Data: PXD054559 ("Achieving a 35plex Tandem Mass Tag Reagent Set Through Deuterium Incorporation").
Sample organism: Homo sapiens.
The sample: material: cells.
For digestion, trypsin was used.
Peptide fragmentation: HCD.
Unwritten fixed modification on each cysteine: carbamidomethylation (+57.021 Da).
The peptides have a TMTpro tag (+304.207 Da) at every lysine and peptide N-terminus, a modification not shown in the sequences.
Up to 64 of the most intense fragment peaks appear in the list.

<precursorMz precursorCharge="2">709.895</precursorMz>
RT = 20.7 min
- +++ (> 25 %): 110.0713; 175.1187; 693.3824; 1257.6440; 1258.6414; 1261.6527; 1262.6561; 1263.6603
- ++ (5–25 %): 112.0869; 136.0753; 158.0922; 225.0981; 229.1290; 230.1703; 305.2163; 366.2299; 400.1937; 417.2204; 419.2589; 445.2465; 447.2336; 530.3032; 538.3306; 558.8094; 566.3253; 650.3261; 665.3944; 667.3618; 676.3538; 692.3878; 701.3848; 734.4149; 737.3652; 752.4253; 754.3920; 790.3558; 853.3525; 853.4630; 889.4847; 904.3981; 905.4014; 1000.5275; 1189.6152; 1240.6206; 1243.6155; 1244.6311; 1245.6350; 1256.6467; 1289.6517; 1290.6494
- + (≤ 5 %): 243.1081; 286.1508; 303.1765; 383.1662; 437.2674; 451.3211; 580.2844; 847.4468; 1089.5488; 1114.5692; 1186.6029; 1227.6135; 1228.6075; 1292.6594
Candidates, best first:
- NFVSHLNQR (prob. 99%)
Molecular formula: C56[13C]7H100N18[15N]2O17
Theoretical neutral mass: 1417.7751 Da
Bond coverage: 8 of 8
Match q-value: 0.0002
Source protein: E3 ubiquitin-protein ligase RNF138 (RNF138, Q8WVD3)
Residues: 206-214
Protein's organism: Homo sapiens
Observed mass: 1417.775 Da
Explained peaks: 175.1187 y1+ | 303.1765 y2+ | 417.2204 y3+ | 530.3032 y4+ | 667.3618 y5+ | 754.3920 y6+ | 853.4630 y7+ | 1000.5275 y8+ | 419.2589 b1+ | 566.3253 b2+ | 665.3944 b3+ | 752.4253 b4+ | 889.4847 b5+ | 445.2465 b5++ | 558.8094 b7++ | 158.0922 y1-NH3+ | 286.1508 y2-NH3+ | 400.1937 y3-NH3+ | 737.3652 y6-NH3+ | 734.4149 b4-H2O+ | 538.3306 a2+ | 701.3848 parent-NH3++ | 110.0713 immonium H | 112.0869 immonium R-NH3 | 305.2163 cleaved tag